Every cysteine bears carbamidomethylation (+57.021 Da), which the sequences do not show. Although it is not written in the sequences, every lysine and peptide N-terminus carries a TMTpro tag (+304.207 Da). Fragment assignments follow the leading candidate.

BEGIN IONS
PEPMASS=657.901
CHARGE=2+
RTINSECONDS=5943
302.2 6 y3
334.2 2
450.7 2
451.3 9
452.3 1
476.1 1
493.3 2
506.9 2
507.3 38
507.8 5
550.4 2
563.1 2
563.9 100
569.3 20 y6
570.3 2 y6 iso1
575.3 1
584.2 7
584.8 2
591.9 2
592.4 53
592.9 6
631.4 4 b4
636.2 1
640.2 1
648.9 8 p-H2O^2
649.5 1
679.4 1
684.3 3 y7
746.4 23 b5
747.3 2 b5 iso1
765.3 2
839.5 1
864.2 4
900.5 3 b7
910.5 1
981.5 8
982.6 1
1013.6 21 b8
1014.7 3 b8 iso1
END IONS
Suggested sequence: ALAADPGLLGL (confidence 90%)
Modified residues: only the fixed ones
Elemental formula: C54[13C]7H104N12[15N]2O17
Calculated monoisotopic mass: 1313.7879 Da
Share of listed intensity explained: 27%
Backbone bonds with an ion: 4 of 10
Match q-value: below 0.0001
Source protein: Thioesterase (KY5_6585c, A0A291QJH2)
Location: 130-140
Measured neutral mass: 1313.787 Da
Residues whose order the peaks leave open: A1-A4, P6-G7, L9-L11

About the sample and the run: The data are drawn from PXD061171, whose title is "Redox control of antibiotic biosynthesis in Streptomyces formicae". In terms of species, the sample is from Streptomyces formicae. The sample: material: whole-cell biomass; medium: SFM agar; time: 5 days growth. Digestion was done with trypsin. Data were collected with CID fragmentation on Orbitrap Eclipse. Low-resolution MS/MS; allow 0.5 m/z on fragment masses.